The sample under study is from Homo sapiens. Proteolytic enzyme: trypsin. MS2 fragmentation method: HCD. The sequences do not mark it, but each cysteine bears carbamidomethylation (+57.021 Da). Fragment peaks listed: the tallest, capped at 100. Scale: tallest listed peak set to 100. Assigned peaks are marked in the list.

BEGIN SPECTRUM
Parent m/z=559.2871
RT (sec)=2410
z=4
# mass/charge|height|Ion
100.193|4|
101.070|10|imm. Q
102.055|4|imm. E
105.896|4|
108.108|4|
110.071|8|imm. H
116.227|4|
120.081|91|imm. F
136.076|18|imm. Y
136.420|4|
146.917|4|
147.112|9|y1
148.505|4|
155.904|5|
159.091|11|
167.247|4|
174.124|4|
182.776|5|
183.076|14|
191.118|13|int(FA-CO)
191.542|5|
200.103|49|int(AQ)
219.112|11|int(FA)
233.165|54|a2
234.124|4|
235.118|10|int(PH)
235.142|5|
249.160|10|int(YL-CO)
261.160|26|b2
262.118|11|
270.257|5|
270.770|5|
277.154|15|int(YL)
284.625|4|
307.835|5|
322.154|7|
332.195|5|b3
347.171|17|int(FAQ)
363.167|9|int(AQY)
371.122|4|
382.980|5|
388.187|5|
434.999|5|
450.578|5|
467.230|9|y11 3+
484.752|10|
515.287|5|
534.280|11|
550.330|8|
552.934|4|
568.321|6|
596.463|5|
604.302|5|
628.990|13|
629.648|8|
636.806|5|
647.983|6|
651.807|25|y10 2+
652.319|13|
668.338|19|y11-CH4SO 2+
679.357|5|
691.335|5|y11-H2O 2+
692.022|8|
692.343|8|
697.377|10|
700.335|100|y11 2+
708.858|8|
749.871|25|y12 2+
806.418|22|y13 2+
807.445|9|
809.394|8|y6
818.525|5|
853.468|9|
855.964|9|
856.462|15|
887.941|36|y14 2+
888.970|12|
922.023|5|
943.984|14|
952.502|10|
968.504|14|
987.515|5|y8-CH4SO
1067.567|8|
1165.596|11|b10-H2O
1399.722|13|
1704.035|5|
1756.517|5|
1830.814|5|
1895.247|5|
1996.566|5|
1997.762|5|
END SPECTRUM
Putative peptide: IFAQYLVPHNLETEERM[Oxidation]K
Confidence: very strong, 99%
Modified residues: oxidation on M17
Elemental formula: C100H156N26O30S
Calculated monoisotopic mass: 2233.1201 Da
Share of listed intensity explained: 59%
Bond coverage: 9 of 17
Taxon: Homo sapiens
Measured neutral mass: 2233.119 Da